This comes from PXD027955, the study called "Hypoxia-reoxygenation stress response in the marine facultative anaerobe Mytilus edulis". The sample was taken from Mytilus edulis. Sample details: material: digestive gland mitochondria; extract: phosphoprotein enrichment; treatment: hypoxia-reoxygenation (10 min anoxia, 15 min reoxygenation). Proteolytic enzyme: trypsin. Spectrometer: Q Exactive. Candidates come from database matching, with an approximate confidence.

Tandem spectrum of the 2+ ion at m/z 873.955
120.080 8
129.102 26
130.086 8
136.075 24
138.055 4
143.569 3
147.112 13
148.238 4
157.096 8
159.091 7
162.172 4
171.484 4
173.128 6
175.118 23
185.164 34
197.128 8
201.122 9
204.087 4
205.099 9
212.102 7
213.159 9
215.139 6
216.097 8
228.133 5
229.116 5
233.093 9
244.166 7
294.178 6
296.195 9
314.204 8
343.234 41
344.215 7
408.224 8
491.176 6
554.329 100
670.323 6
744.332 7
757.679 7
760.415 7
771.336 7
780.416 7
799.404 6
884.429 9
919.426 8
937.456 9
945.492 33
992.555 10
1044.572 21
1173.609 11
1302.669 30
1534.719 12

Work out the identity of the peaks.
y1-H2O 129.102; y1-NH3 130.086; immonium Y 136.075; y1 147.112; internal VT-CO 173.128; a2 185.164; internal PV 197.128; internal VT 201.122; internal TM-CO 205.099; internal PN 212.102; b2 213.159; internal EV 229.116; internal TM 233.093; b3-H2O 296.195; b3 314.204; y3 343.234; internal PNPV 408.224; internal TMEE 491.176; y5 554.329; y8 945.492; y9 1044.572; y10 1173.609; y11 1302.669; y13 1534.719

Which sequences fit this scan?
#1 LVTMEEVDYIPNPVK	firm

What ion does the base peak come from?
At m/z 554.329: y5, corresponding to the last 5 residues (PNPVK), charge 1+.

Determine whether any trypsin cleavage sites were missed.
Missed cleavages: none.